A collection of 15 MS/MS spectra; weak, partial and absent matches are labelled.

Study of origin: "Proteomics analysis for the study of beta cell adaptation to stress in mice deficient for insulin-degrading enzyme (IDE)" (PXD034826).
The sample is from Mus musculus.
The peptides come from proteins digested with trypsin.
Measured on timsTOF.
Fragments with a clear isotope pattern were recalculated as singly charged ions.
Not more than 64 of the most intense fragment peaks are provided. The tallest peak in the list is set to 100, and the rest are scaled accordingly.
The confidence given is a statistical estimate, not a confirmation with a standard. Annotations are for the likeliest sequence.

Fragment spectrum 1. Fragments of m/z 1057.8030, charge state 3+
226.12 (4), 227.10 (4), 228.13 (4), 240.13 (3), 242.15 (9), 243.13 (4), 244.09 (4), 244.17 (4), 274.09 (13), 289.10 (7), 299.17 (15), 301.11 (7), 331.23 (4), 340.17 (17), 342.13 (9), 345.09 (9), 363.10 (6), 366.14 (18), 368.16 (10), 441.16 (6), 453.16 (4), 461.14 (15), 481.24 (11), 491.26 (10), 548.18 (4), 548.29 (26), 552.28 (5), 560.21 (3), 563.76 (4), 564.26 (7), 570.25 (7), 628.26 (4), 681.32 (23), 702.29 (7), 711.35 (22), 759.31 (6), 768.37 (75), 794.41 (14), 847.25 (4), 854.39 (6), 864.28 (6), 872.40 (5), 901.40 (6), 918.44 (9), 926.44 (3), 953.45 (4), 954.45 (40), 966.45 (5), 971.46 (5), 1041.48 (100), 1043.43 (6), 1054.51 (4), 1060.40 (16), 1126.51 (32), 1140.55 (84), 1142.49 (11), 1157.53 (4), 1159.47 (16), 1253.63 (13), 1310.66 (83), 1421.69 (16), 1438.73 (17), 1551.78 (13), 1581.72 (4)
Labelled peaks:
- 331.23: y3
- 491.26: y4
- 548.29: y5
- 711.35: y6
- 768.37: y7
- 954.45: y8
- 1041.48: y9
- 1140.55: y10
- 1253.63: y11
- 1310.66: y12
- 1438.73: y13
- 363.10: b3
- 548.18: b5
- 864.28: b9
- 1060.40: b11
- 1159.47: b12
- 1421.69: y13-17
- 345.09: b3-18
- 847.25: b9-17
- 242.15: internal QL
- 289.10: internal C[Carbamidomethyl]Q
- 299.17: internal GQL
- 301.11: internal QGD
- 461.14: internal C[Carbamidomethyl]QGD
Proposed peptide: DSC[Carbamidomethyl]QGDSGGPVVC[Carbamidomethyl]N[Deamidated]GQLQGIVSWGYGC[Carbamidomethyl]ALK picked at isotope +1 [85%]
Modified residues: carbamidomethylation on C3, carbamidomethylation on C13, deamidation on N14 and carbamidomethylation on C27
Monoisotopic mass: 3169.3903 Da
Measured neutral mass: 3170.387 Da (M+1 peak)
Residues the ladder does not order: D1-C3, Q4-G5, D6-G9, P10-V11, C13-L17, A28-K30

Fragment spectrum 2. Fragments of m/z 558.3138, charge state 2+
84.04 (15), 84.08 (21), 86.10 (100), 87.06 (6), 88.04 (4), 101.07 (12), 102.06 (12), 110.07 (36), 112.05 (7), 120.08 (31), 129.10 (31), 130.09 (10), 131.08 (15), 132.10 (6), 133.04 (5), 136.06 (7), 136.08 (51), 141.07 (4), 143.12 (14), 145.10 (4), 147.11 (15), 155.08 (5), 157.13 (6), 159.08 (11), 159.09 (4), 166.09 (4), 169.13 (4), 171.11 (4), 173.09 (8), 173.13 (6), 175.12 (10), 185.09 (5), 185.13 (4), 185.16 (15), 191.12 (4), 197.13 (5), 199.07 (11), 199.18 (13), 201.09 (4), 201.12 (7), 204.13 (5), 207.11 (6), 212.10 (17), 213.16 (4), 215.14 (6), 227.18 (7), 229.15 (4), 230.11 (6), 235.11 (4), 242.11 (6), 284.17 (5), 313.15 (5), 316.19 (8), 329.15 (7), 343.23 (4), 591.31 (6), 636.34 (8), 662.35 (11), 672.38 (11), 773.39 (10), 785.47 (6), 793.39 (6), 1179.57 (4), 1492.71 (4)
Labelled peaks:
- 147.11: y1
- 284.17: y2
- 672.38: y6
- 785.47: y7
- 159.08: b2
- 129.10: y1-18
- 130.09: y1-17
- 141.07: b2-18
- 242.11: b3-18
- 313.15: b4-18
- 131.08: a2
- 84.08: K-17 immonium
- 86.10: L/I immonium
- 110.07: H immonium
- 120.08: F immonium
Proposed peptide: SATALGFLAHK [80%]
Measured neutral mass: 1114.613 Da

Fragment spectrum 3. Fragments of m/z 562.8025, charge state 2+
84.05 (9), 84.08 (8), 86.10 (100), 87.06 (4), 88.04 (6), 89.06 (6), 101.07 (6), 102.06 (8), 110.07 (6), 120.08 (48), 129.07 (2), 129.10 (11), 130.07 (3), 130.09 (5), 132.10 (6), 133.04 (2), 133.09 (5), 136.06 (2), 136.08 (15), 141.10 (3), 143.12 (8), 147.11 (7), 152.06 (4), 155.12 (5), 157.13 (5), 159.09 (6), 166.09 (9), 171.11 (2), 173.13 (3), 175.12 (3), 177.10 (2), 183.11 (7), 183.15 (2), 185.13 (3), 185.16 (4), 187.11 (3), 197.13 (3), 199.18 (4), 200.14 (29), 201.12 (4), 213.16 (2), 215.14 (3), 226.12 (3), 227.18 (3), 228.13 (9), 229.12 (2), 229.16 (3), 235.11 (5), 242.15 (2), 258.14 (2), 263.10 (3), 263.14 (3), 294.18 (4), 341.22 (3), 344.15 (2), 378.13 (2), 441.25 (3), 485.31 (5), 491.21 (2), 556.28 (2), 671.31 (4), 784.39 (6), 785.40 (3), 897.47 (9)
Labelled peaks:
- 147.11: y1
- 294.18: y2
- 441.25: y3
- 556.28: y4
- 671.31: y5
- 784.39: y6
- 897.47: y7
- 228.13: b2
- 341.22: b3
- 129.10: y1-18
- 130.09: y1-17
- 87.06: a1
- 200.14: a2
- 199.18: internal LL-28
- 201.12: internal LD-28
- 227.18: internal LL
- 229.12: internal LD
- 235.11: internal DF-28
- 263.10: internal DF
- 344.15: internal LDD
- 378.13: internal DDF
- 491.21: internal LDDF
- 84.08: K-17 immonium
- 86.10: L/I immonium
- 88.04: D immonium
- 120.08: F immonium
Proposed peptide: NLLLDDFFK [95%]
Modified residues: none
Monoisotopic mass: 1123.5914 Da
Precursor mass error: -0.8 ppm
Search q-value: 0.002
Measured neutral mass: 1123.590 Da
Termini: one end was not made by the enzyme
Residues the ladder does not order: N1-L2

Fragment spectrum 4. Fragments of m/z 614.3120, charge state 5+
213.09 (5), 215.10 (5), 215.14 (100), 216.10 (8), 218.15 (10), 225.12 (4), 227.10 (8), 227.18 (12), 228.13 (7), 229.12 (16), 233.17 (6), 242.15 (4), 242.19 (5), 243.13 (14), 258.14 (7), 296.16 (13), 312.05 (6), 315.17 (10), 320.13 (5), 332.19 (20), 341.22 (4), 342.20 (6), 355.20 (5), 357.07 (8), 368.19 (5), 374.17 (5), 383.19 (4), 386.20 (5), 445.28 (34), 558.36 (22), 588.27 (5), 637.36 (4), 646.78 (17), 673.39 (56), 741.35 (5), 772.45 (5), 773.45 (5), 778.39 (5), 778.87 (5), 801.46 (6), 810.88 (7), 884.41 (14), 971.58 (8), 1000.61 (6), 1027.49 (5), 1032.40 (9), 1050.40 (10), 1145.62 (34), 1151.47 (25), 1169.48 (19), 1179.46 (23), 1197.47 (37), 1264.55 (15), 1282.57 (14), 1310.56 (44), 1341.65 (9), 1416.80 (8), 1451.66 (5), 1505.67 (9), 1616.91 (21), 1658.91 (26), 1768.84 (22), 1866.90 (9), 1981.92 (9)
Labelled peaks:
- 218.15: y2
- 332.19: y3
- 445.28: y4
- 558.36: y5
- 673.39: y6
- 772.45: y7
- 1145.62: y10
- 637.36: y11^2
- 801.46: y15^2
- 1658.91: y16
- 243.13: b2
- 741.35: b7
- 1050.40: b10
- 1197.47: b11
- 1310.56: b12
- 315.17: y3-17
- 225.12: b2-18
- 296.16: b3-18
- 383.19: b4-18
- 1032.40: b10-18
- 1179.46: b11-18
- 1505.67: b15-18
- 215.14: a2
- 1169.48: a11
- 1282.57: a12
- 213.09: internal PD
- 215.10: internal DV
- 216.10: internal SQ
- 227.10: internal PE
- 227.18: internal II
- 228.13: internal IN
- 229.12: internal DI
- 242.19: internal LK
- 341.22: internal IIN
- 342.20: internal DII
- 355.20: internal KPE
- 374.17: internal PEF
Proposed peptide: ELASQPDVDGFLVGGASLKPEFVDIINAK + a calcium ion in place of two protons (+37.947 Da) (site open) [90%]
Measured neutral mass: 3066.524 Da

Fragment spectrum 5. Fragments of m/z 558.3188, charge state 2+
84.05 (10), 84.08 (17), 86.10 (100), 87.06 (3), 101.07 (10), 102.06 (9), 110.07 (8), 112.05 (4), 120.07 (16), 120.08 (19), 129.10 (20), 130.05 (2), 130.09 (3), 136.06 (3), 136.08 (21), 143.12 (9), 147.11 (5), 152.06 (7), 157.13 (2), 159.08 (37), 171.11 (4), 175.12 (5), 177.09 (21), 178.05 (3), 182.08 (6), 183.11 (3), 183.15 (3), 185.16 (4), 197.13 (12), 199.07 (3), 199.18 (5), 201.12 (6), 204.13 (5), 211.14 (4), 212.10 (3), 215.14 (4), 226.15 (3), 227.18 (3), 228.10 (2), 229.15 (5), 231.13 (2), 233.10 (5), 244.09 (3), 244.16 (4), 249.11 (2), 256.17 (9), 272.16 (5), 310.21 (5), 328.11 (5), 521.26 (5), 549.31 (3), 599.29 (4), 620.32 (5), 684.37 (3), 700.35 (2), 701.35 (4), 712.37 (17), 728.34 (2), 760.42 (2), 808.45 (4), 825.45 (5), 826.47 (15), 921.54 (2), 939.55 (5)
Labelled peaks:
- 120.07: y1
- 177.09: y2
- 226.15: b2
- 826.47: b8
- 939.55: b9
- 102.06: y1-18
- 159.08: y2-18
- 272.16: y3-18
- 808.45: b8-18
- 921.54: b9-18
- 549.31: p-18^2
- 143.12: internal LG-28
- 171.11: internal LG
- 183.15: internal PL-28
- 197.13: internal TL-18
- 199.18: internal LL-28
- 211.14: internal PL
- 215.14: internal TL
- 227.18: internal LL
- 84.05: E-18 immonium
- 84.08: K-17 immonium
- 86.10: L/I immonium
Proposed peptide: KPLLESGTLGT [70%]
Measured neutral mass: 1114.623 Da

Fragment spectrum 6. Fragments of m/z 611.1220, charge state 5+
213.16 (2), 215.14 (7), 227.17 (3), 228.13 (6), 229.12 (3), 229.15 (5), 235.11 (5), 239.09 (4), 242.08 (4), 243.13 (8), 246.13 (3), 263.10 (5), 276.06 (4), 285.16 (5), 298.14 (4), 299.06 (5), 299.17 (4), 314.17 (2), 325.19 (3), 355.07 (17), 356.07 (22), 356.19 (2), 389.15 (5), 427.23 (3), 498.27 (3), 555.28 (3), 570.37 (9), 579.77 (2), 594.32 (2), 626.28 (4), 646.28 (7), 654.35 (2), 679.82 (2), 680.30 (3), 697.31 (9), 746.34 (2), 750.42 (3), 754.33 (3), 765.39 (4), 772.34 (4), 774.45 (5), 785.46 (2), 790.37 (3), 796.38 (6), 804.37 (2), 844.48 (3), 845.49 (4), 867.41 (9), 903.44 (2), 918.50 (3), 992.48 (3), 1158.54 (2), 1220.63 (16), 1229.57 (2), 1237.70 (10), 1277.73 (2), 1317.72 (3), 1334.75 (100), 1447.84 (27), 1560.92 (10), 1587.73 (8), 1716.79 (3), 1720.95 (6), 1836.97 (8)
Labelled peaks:
- 570.37: y4
- 1237.70: y10
- 1334.75: y11
- 1447.84: y12
- 1560.92: y13
- 1720.95: y14
- 918.50: y15^2
- 1317.72: y23^2
- 903.44: b10
- 242.08: b3-18
- 772.34: b9-18
- 215.14: internal TL
- 227.17: internal LL
- 229.12: internal LD
- 243.13: internal LE
- 276.06: internal DC[Carbamidomethyl]
- 314.17: internal LEA
- 389.15: internal LDC[Carbamidomethyl]
Proposed peptide: DGSASGTTLLEALDC[Carbamidomethyl]ILPPTRPTDK[Carbamidomethyl]PLR [35%]
Measured neutral mass: 3050.574 Da

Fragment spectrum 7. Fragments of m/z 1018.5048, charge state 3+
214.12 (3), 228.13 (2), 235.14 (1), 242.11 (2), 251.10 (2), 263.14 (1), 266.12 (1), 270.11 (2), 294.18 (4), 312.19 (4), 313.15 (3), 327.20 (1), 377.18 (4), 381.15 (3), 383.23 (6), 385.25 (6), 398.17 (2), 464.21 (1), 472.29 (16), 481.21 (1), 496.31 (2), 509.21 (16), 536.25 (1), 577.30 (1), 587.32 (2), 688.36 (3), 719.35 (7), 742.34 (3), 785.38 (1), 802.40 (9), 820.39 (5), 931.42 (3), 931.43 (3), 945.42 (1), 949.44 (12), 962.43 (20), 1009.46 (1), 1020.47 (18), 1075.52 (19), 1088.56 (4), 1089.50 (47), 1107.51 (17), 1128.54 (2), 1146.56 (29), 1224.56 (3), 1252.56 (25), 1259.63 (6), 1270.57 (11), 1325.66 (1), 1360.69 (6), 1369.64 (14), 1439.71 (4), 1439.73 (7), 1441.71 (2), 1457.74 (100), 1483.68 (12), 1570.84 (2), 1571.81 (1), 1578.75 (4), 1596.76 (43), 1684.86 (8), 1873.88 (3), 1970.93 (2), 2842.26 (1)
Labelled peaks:
- 385.25: y3
- 472.29: y4
- 587.32: y5
- 688.36: y6
- 802.40: y7
- 962.43: y8
- 1075.52: y9
- 1146.56: y10
- 1259.63: y11
- 1360.69: y12
- 1457.74: y13
- 1570.84: y14
- 1684.86: y15
- 381.15: b3
- 509.21: b4
- 719.35: b6
- 820.39: b7
- 949.44: b8
- 1020.47: b9
- 1107.51: b10
- 1270.57: b11
- 1369.64: b12
- 1483.68: b13
- 742.34: b13^2
- 1596.76: b14
- 228.13: y4-17^2
- 785.38: y7-17
- 1128.54: y10-18
- 1439.73: y13-18
- 931.43: b8-18
- 1089.50: b10-18
- 1252.56: b11-18
- 1578.75: b14-18
- 481.21: a4
- 214.12: internal VN
- 235.14: internal YV-28
- 251.10: internal SY
- 263.14: internal YV
- 266.12: internal HQ
- 294.18: internal PLT-18
- 312.19: internal PLT
- 327.20: internal VNL
- 377.18: internal YVN
- 383.23: internal PTIA
- 464.21: internal SYVN
- 496.31: internal PTIAL
Proposed peptide: [Carbamidomethyl]-ADHQPLTEASYVNLPTIALC[Carbamidomethyl]NTDSPLR [55%]; or ADH[Carbamidomethyl]QPLTEASYVNLPTIALC[Carbamidomethyl]NTDSPLR [10%]; or AD[Carbamidomethyl]HQPLTEASYVNLPTIALC[Carbamidomethyl]NTDSPLR [5%]
Too few site-determining ions to place the modification firmly.
Measured neutral mass: 3052.493 Da

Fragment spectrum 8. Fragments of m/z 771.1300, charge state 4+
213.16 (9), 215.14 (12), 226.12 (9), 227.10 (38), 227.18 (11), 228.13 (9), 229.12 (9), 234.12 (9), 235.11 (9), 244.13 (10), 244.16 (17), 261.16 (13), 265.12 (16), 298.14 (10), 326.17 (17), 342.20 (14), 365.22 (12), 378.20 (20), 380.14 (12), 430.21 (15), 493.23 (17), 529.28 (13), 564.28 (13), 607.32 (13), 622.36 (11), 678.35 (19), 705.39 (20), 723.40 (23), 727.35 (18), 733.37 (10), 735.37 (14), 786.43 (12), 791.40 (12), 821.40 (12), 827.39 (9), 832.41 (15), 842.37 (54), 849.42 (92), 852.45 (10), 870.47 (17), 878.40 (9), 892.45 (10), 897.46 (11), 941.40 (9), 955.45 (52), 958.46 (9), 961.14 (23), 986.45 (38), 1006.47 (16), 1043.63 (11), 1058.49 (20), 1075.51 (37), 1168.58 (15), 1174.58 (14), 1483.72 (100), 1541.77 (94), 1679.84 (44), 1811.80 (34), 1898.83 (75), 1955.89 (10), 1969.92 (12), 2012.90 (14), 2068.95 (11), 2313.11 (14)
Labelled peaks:
- 261.16: y2
- 786.43: y7
- 1811.80: y17
- 1898.83: y18
- 1006.47: y19^2
- 723.40: b8
- 244.13: y2-17
- 941.40: y18-17^2
- 705.39: b8-18
Proposed peptide: TVPPAVTGVTFLSGGQSEEEASINLNAINK + a calcium ion in place of two protons (+37.947 Da) (site open) [40%]
Measured neutral mass: 3080.491 Da

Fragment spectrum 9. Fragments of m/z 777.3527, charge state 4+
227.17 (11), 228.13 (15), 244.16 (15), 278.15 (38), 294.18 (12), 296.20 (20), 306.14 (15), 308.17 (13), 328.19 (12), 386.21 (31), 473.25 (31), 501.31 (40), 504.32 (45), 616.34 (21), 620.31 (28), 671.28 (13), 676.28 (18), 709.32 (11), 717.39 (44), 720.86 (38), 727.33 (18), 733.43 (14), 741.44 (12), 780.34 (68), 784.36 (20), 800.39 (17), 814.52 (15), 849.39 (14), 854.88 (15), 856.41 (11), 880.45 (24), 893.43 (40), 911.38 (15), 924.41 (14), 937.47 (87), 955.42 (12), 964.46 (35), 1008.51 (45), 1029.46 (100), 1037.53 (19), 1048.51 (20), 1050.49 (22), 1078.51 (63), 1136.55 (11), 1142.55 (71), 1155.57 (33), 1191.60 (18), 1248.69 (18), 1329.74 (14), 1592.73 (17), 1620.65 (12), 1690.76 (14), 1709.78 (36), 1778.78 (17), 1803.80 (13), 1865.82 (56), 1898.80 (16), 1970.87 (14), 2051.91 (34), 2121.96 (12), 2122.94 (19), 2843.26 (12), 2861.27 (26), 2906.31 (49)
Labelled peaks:
- 501.31: y4
- 616.34: y5
- 717.39: y6
- 880.45: y7
- 937.47: y8
- 1008.51: y9
- 1155.57: y10
- 1778.78: y16
- 1865.82: y17
- 2051.91: y18
- 2122.94: y19
- 2906.31: y26
- 727.33: y26^4
- 1690.76: y15-17
- 924.41: y17-18^2
- 671.28: internal PPQC[Carbamidomethyl]TS
Proposed peptide: AEPPQC[Carbamidomethyl]TSLAWSADGQTLFAGYTDNLVR with a calcium ion in place of two protons (+37.947 Da); the site is not settled [40%]
Measured neutral mass: 3105.382 Da

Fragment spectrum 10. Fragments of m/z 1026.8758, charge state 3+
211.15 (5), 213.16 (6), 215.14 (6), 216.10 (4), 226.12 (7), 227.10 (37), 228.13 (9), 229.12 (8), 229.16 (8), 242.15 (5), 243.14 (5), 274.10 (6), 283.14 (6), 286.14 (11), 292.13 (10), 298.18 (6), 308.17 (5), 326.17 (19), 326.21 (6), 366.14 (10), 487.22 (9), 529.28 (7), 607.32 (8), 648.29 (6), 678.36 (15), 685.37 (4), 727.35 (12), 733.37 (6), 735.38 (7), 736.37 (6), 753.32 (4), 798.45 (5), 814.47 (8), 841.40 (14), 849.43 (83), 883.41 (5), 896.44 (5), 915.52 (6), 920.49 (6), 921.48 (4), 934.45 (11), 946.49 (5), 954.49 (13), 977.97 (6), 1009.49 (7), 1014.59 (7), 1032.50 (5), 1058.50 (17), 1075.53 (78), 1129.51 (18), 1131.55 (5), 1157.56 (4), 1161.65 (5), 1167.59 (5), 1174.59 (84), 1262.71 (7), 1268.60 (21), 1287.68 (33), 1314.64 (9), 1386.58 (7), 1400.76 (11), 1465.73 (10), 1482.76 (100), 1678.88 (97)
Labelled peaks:
- 727.35: y8
- 841.40: y9
- 954.49: y10
- 1167.59: y12
- 1482.76: y15
- 1678.88: y17
- 308.17: b2
- 607.32: b5
- 678.36: b6
- 735.38: b7
- 849.43: b8
- 946.49: b9
- 1075.53: b10
- 1174.59: b11
- 1287.68: b12
- 1400.76: b13
- 1465.73: y15-17
- 733.37: y15-17^2
- 1058.50: b10-17
- 1157.56: b11-17
- 211.15: internal LP
- 213.16: internal VI
- 227.10: internal PE
- 228.13: internal IN
- 229.12: internal DL
- 242.15: internal LAG
- 326.17: internal PEV
- 529.28: internal PAFNV
Proposed peptide: H[Carbamidomethyl]IADLAGNPEVILPVPAFNVINGGSHAGNK [40%]; or [Carbamidomethyl]-HIADLAGNPEVILPVPAFNVINGGSHAGNK [25%]
Too few site-determining ions to place the modification firmly.
Measured neutral mass: 3077.606 Da

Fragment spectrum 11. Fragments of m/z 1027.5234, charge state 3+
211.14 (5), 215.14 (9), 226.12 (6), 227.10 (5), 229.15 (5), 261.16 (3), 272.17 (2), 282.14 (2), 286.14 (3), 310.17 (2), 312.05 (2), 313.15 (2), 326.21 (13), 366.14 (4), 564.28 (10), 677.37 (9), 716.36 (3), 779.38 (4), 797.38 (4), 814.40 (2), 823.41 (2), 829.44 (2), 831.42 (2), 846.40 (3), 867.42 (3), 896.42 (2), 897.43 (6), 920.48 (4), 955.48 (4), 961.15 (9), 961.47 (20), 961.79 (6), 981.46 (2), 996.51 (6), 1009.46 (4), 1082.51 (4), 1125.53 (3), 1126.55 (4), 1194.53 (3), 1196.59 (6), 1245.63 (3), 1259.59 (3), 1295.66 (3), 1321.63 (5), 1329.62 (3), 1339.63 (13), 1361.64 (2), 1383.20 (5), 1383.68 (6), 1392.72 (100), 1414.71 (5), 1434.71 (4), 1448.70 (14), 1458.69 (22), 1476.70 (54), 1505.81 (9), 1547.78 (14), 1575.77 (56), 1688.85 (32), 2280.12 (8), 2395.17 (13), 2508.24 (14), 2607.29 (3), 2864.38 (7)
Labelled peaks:
- 564.28: y5
- 677.37: y6
- 996.51: y9
- 1196.59: y11
- 1295.66: y12
- 1392.72: y13
- 1505.81: y14
- 2280.12: y22
- 2395.17: y23
- 2508.24: y24
- 2607.29: y25
- 1383.20: y27^2
- 215.14: b2
- 1082.51: b11
- 1339.63: b14
- 1476.70: b15
- 1575.77: b16
- 1688.85: b17
- 1245.63: y24-18^2
- 1321.63: b14-18
- 1458.69: b15-18
- 779.38: b16-18^2
- 1448.70: a15
- 1547.78: a16
- 211.14: internal IP
Proposed peptide: TLTGTVIDSGDGVTHVIPVAEGYVIGSC[Carbamidomethyl]IK plus a sodium ion in place of a proton (+21.982 Da), site not determined [90%]
Measured neutral mass: 3079.548 Da

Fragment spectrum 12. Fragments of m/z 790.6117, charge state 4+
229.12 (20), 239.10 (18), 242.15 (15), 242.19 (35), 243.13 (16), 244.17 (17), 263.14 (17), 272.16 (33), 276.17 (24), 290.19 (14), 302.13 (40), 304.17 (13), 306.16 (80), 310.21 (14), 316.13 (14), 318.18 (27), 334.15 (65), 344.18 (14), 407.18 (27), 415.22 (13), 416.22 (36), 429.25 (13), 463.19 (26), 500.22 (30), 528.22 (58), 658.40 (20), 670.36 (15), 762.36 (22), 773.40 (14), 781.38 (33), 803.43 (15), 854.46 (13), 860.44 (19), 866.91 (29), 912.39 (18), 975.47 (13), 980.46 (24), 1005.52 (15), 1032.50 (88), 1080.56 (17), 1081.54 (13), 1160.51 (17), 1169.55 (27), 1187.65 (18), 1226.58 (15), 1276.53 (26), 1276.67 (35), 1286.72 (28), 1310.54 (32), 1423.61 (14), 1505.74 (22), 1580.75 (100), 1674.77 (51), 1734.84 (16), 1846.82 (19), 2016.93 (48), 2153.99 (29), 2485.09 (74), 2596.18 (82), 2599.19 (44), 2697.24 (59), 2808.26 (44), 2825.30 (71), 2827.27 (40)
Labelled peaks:
- 304.17: y2
- 658.40: y5
- 773.40: y6
- 860.44: y7
- 975.47: y8
- 1032.50: y9
- 1169.55: y10
- 1674.77: y15
- 980.46: y18^2
- 2153.99: y19
- 2485.09: y22
- 2697.24: y24
- 334.15: b2
- 463.19: b3
- 2808.26: y25-18
- 306.16: a2
- 415.22: internal VISD
Proposed peptide: FWEVISDEH[Carbamidomethyl]GIDPTGSYHGDSDLQLER [30%]; or FWEVISD[Carbamidomethyl]EHGIDPTGSYHGDSDLQLER [15%]; or FWEVISDEHGID[Carbamidomethyl]PTGSYHGDSDLQLER [15%]; or FWEVISDE[Carbamidomethyl]HGIDPTGSYHGDSDLQLER [10%]
Too few site-determining ions to place the modification firmly.
Measured neutral mass: 3158.418 Da

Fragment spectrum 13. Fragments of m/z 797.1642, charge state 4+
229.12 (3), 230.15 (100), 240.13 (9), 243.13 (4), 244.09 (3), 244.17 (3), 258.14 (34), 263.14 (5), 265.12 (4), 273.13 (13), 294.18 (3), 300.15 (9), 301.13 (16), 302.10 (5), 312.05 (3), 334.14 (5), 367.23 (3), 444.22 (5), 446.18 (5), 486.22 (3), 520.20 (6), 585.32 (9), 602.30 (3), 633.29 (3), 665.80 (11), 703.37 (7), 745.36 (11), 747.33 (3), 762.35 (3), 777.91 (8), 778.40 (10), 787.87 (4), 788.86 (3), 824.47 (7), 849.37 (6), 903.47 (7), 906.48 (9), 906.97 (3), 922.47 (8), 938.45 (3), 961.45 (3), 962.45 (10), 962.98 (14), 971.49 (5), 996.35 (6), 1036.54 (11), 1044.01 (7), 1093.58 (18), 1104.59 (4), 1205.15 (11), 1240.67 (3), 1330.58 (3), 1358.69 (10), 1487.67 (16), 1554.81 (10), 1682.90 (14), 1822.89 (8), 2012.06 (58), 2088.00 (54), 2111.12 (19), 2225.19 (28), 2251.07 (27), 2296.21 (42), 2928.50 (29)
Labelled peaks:
- 824.47: y8
- 1093.58: y11
- 1358.69: y13
- 1554.81: y15
- 777.91: y15^2
- 1682.90: y16
- 906.48: y17^2
- 2012.06: y19
- 2111.12: y20
- 2225.19: y21
- 2296.21: y22
- 1205.15: y23^2
- 1240.67: y24^2
- 2928.50: y28
- 258.14: b2
- 922.47: y9-17
- 1104.59: y21-17^2
- 240.13: b2-18
- 444.22: b4-18
- 230.15: a2
- 243.13: internal IE
- 300.15: internal DAL
- 302.10: internal GED
- 334.14: internal FGE
Proposed peptide: [Carbamidomethyl]-SIFGEDALANVSIEKPVHQGPDAAVTGHIR [30%]
Measured neutral mass: 3184.628 Da

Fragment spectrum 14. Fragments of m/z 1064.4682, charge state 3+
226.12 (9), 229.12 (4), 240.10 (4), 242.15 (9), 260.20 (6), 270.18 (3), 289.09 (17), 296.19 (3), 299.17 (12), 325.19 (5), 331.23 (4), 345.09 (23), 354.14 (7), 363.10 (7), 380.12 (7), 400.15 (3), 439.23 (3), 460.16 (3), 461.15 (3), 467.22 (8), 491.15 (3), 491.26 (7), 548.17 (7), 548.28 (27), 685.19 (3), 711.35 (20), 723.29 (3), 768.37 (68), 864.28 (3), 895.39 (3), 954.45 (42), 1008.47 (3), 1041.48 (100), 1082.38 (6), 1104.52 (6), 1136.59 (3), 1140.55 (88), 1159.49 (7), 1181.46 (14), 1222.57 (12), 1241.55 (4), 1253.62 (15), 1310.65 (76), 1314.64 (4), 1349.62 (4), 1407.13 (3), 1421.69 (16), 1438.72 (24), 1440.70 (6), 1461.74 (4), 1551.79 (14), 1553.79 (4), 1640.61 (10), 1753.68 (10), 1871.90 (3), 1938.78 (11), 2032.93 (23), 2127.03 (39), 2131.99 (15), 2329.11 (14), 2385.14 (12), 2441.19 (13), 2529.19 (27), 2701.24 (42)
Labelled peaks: no assignments
Proposed peptide: no confident match
Measured neutral mass: 3190.383 Da

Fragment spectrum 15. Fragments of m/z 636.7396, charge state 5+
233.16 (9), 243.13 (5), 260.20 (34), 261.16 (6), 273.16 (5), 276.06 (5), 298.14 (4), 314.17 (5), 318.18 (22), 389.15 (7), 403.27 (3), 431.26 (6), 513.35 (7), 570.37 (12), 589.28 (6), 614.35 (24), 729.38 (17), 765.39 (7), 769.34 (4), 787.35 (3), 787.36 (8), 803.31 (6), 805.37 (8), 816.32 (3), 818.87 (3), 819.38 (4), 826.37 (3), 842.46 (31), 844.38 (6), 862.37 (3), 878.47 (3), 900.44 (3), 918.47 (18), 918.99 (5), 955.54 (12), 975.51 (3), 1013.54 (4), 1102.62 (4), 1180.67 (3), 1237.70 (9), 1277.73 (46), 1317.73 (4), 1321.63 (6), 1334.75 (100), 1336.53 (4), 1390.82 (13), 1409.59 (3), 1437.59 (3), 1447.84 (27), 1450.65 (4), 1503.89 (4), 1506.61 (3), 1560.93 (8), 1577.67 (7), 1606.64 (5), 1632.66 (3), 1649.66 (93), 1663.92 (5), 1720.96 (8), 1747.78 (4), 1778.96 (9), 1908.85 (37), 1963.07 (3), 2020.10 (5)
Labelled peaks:
- 570.37: y4
- 1237.70: y10
- 1334.75: y11
- 1447.84: y12
- 1560.93: y13
- 1720.96: y14
- 2020.10: y17
- 1317.73: y23^2
- 805.37: b9
- 787.36: b9-18
- 900.44: b10-18
- 1013.54: b11-18
- 273.16: a3
- 314.17: internal LEA
- 389.15: internal LDC[Carbamidomethyl]
Proposed peptide: KDGSASGTTLLEALDC[Carbamidomethyl]ILPPTRPTDK[Carbamidomethyl]PLR [15%]; or KDGSASGTTLLEALDC[Carbamidomethyl]ILPPTRPTD[Carbamidomethyl]KPLR [10%]; or KDGSASGTTLLE[Carbamidomethyl]ALDC[Carbamidomethyl]ILPPTRPTDKPLR [5%]
Too few site-determining ions to place the modification firmly.
Measured neutral mass: 3178.662 Da